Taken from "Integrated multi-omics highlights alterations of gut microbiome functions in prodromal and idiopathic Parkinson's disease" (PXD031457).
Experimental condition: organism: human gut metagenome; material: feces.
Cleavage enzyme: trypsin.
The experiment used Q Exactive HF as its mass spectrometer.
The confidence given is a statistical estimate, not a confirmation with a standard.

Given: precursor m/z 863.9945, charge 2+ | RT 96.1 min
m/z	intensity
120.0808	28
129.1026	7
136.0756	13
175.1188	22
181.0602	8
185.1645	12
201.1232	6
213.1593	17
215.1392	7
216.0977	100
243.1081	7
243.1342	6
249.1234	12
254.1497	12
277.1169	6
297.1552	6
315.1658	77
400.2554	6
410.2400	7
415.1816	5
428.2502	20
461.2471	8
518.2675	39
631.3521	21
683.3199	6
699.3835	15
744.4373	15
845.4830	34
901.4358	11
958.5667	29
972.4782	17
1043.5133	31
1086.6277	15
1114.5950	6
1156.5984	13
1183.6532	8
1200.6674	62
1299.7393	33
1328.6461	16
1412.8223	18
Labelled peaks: {"y1": 175.12, "internal VL-CO": 185.16, "internal VL": 213.16, "internal LT": 215.14, "b2": 216.10, "internal NQ": 243.11, "b3-H2O": 297.16, "b3": 315.17, "a4": 400.26, "b4-H2O": 410.24, "b4": 428.25, "y4": 461.25, "y5": 518.27, "y6": 631.35, "y7": 744.44, "y8": 845.48, "y9": 958.57, "y10": 1086.63, "y11": 1200.67, "y12": 1299.74, "y13": 1412.82}
Call: SQVLVNQLTLLGSAQR
How sure: 99%
Not ruled out: -
Mods: none
Molecular formula: C74H131N23O24
Intensity explained: 71%
Order not fixed by the main ion series: S1-Q2, S13-Q15
Likely interfering peptide: GTLEGDIAASDITFYR, charge 2, m/z 864.93; its peaks: y5 699.38, y7 901.44, y8 972.48, y9 1043.51, y10 1156.60, y12 1328.65